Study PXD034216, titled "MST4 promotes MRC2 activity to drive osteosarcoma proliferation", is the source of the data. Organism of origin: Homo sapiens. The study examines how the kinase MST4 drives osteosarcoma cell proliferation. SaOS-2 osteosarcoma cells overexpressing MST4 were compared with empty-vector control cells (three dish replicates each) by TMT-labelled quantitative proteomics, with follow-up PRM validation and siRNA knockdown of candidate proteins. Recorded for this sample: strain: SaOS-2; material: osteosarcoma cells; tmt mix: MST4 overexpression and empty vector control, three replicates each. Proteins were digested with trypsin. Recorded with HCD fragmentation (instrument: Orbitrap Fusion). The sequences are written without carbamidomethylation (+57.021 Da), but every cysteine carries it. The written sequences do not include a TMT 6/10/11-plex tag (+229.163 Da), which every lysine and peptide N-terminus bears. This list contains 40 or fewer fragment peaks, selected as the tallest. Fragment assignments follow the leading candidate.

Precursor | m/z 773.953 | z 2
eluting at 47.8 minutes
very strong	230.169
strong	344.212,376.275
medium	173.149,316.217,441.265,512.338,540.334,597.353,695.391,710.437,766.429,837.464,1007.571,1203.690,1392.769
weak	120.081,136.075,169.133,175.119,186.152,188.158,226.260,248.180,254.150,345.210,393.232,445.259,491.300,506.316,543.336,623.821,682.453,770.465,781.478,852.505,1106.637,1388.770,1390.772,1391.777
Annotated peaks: 376.275 = y1+, 491.300 = y2+, 695.391 = y4+, 766.429 = y5+, 837.464 = y6+, 1007.571 = y8+, 1106.637 = y9+, 1203.690 = y10+, 344.212 = b1+, 441.265 = b2+, 540.334 = b3+, 597.353 = b4+, 710.437 = b5+, 781.478 = b6+, 852.505 = b7+, 316.217 = a1+, 512.338 = a3+, 254.150 = int(PVG), 120.081 = imm F, 230.169 = intact tag
Likeliest peptide: NPVGIAAGFDK
How sure: high, 99%
Not ruled out: none found
Mods: only the fixed ones
Calculated mass: 1545.8921 Da
Share of listed intensity explained: 75%
Cleavages seen: 9 of 10
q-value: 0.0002
From protein: Dihydroorotate dehydrogenase (quinone), mitochondrial (DHODH, Q02127)
Neutral mass: 1545.891 Da